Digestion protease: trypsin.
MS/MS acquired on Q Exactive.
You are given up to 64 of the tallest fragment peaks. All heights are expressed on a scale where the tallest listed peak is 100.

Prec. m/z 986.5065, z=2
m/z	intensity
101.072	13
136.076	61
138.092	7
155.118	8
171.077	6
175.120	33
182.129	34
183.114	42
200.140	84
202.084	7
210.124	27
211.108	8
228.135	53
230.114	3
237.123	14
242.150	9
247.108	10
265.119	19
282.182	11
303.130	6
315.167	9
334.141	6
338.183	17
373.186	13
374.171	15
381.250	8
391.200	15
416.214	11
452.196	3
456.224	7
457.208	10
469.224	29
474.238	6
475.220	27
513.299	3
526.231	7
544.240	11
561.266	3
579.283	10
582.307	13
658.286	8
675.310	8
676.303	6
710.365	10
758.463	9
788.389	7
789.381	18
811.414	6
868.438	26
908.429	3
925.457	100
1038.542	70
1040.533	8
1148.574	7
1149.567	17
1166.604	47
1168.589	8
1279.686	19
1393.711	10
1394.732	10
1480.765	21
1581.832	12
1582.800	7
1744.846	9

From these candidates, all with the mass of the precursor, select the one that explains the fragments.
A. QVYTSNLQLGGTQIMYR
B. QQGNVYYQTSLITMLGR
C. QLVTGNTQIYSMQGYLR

QVYTSNLQLGGTQIMYR (A). Matched b and y ions: 16 for A, 1 for B and 2 for C.

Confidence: confident, 99%
Identified fragments: y1 175.120, y2 338.183, y3 469.224, y4 582.307, y5 710.365, y6 811.414, y7 868.438, y8 925.457, y9 1038.542, y10 1166.604, y11 1279.686, y12 1393.711, y13 1480.765, b2 228.135, b3 391.200, b5 579.283, y3-NH3 452.196, y8-NH3 908.429, y10-NH3 1149.567, b2-H2O 210.124, b2-NH3 211.108, b3-H2O 373.186, b3-NH3 374.171, b4-H2O 474.238, b4-NH3 475.220, b5-H2O 561.266, b6-H2O 675.310, b6-NH3 676.303, b7-H2O 788.389, b7-NH3 789.381, a1 101.072, a2 200.140, SN internal 202.084, TQ internal 230.114, YT-CO internal 237.123, LQ internal 242.150, YT-H2O internal 247.108, YT internal 265.119, TSN internal 303.130, SNL internal 315.167, TSNL internal 416.214, Y immonium 136.076